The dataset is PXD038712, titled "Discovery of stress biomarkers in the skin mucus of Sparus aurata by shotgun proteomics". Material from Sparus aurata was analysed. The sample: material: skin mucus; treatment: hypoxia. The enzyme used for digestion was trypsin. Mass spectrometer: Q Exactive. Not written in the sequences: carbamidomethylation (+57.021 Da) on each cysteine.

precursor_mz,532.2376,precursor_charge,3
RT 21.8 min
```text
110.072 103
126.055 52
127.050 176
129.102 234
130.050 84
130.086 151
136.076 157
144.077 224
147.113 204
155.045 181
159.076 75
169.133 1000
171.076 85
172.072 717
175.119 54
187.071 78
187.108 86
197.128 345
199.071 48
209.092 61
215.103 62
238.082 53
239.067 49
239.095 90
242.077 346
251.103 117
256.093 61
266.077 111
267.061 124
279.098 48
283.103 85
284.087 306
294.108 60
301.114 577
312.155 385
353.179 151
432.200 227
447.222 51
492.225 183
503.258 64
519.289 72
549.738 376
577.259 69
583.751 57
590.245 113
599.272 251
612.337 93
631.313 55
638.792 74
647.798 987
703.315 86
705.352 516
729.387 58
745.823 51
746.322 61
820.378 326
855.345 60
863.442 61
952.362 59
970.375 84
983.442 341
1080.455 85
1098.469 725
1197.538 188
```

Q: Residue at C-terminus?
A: Lysine (K)

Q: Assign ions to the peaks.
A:
147.113: y1
519.289: y4
705.352: y6
353.179: y6^2+
820.378: y7
983.442: y8
492.225: y8^2+
1098.469: y9
549.738: y9^2+
1197.538: y10
599.272: y10^2+
647.798: y11^2+
432.200: y11^3+
172.072: b2
301.114: b3
129.102: y1-18
130.086: y1-17
1080.455: y9-18
638.792: y11-18^2+
703.315: y12-18^2+
155.045: b2-17
283.103: b3-18
284.087: b3-17
144.077: a2
159.076: GE-28 internal
169.133: PV-28 internal
187.071: GE internal
187.108: VD-28 internal
197.128: PV internal
215.103: VD internal
251.103: DY-28 internal
279.098: DY internal
312.155: PVD internal
590.245: PVDYD internal
136.076: imm Y

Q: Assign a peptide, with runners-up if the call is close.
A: {"NGEPVDYDGERSEK": "near certain, 99%"}